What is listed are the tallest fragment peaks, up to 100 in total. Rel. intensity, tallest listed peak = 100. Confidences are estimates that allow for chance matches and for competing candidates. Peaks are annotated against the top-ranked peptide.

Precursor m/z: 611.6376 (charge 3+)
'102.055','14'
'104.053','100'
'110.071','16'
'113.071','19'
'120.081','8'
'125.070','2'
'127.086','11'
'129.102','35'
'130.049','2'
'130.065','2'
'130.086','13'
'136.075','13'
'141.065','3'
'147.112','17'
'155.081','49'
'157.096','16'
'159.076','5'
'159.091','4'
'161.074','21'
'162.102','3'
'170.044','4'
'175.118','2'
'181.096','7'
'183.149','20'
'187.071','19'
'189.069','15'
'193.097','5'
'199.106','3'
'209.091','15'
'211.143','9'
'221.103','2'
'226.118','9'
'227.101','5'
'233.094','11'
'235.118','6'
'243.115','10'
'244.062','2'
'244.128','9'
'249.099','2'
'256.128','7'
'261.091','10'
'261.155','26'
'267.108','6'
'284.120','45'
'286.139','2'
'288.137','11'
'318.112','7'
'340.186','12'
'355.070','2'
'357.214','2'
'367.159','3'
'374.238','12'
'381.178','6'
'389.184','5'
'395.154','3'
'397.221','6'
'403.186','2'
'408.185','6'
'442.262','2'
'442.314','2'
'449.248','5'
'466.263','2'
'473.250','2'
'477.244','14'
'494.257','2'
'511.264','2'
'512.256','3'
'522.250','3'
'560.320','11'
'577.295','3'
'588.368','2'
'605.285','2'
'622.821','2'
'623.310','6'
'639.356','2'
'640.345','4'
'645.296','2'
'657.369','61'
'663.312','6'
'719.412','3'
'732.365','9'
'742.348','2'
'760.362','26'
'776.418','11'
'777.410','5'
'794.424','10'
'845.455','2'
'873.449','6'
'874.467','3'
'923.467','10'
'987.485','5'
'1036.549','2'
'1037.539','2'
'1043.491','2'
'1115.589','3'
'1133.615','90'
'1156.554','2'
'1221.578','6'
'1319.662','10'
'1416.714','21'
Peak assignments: y1 at 147.11; y2 at 261.16; y3 at 374.24; y4 at 560.32; y5 at 657.37; y6 at 794.42; y7 at 923.47; y8 at 1036.55; y9 at 1133.62; y11 at 1319.66; y12 at 1416.71; b2 at 157.10; b3 at 288.14; y1-NH3 at 130.09; y2-NH3 at 244.13; y3-NH3 at 357.21; y5-NH3 at 640.35; y6-NH3 at 777.41; y9-H2O at 1115.59; y10-H2O 2+ at 622.82; y10-NH3 2+ at 623.31; a2 at 129.10; PG-CO internal at 127.09; PG internal at 155.08; GE-CO internal at 159.08; GM-CO internal at 161.07; PI-CO internal at 183.15; GE internal at 187.07; GM internal at 189.07; EP-CO internal at 199.11; EP-H2O internal at 209.09; PI internal at 211.14; EP internal at 227.10; ME-CO internal at 233.09; HP internal at 235.12; EH-H2O internal at 249.10; ME internal at 261.09; EH internal at 267.11; EPG internal at 284.12; GME internal at 318.11; EPI internal at 340.19; PGEP internal at 381.18; PWL internal at 397.22; PIEH internal at 477.24; PGEPI internal at 494.26; PWLN internal at 511.26; imm(E) at 102.06; imm(M) at 104.05; imm(H) at 110.07; imm(W) at 159.09
Candidate: VGMEPGEPIEHPWLNK [near certain]
Monoisotopic mass: 1831.8927 Da; Error: -0.9 ppm; Explained intensity: 77%; Neutral mass: 1831.891 Da; Order taken from the database: V1-G2, G6-E7

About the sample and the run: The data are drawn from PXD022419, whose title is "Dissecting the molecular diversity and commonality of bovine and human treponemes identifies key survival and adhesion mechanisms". Recorded for this sample: material: cell pellet. enzyme=trypsin. The experiment used Q Exactive as its mass spectrometer.